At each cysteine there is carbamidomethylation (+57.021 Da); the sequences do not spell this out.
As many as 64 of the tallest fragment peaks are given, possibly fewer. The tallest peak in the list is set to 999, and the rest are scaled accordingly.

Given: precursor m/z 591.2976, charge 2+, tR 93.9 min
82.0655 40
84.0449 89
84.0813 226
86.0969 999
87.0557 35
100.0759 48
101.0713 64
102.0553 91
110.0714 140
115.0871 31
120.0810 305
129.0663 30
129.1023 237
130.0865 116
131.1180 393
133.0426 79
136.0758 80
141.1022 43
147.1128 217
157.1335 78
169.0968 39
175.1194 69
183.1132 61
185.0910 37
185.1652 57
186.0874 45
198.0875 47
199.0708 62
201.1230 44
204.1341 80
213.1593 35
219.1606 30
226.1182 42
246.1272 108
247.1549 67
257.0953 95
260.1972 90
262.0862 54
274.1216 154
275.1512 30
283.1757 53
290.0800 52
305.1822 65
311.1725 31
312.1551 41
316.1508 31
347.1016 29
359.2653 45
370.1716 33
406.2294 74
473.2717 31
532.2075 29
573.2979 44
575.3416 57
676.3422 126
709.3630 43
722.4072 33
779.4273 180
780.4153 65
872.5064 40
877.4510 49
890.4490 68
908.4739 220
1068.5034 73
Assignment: LCEGFSEVLK
Reliability: high
Precursor mass error: +0.7 ppm; Share of listed intensity explained: 59%; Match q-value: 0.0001
Labelled peaks:
82.0655 40 none
84.0449 89 immonium E-H2O
84.0813 226 immonium K-NH3
86.0969 999 immonium L/I
87.0557 35 none
100.0759 48 none
101.0713 64 none
102.0553 91 immonium E
110.0714 140 none
115.0871 31 none
120.0810 305 immonium F
129.0663 30 none
129.1023 237 y1-H2O
130.0865 116 y1-NH3
131.1180 393 none
133.0426 79 immonium C(cam)
136.0758 80 none
141.1022 43 none
147.1128 217 y1
157.1335 78 none
169.0968 39 none
175.1194 69 none
183.1132 61 none
185.0910 37 none
185.1652 57 int(VL-CO)
186.0874 45 none
198.0875 47 none
199.0708 62 none
201.1230 44 none
204.1341 80 none
213.1593 35 int(VL)
219.1606 30 none
226.1182 42 none
246.1272 108 a2
247.1549 67 none
257.0953 95 none
260.1972 90 y2
262.0862 54 int(CE-CO)
274.1216 154 b2
275.1512 30 none
283.1757 53 none
290.0800 52 int(CE)
305.1822 65 none
311.1725 31 none
312.1551 41 none
316.1508 31 int(SEV)
347.1016 29 int(CEG)
359.2653 45 y3
370.1716 33 none
406.2294 74 none
473.2717 31 none
532.2075 29 none
573.2979 44 none
575.3416 57 y5
676.3422 126 none
709.3630 43 none
722.4072 33 y6
779.4273 180 y7
780.4153 65 none
872.5064 40 none
877.4510 49 none
890.4490 68 none
908.4739 220 y8
1068.5034 73 y9

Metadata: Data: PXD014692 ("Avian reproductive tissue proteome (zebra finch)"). Organism of origin: Taeniopygia guttata. The sample: run type: fraction series; extract: RIPA buffer protein extract, SDS-PAGE in-gel tryptic digest. The peptides result from digestion with trypsin. MS2 spectra: HCD, acquired on Q Exactive.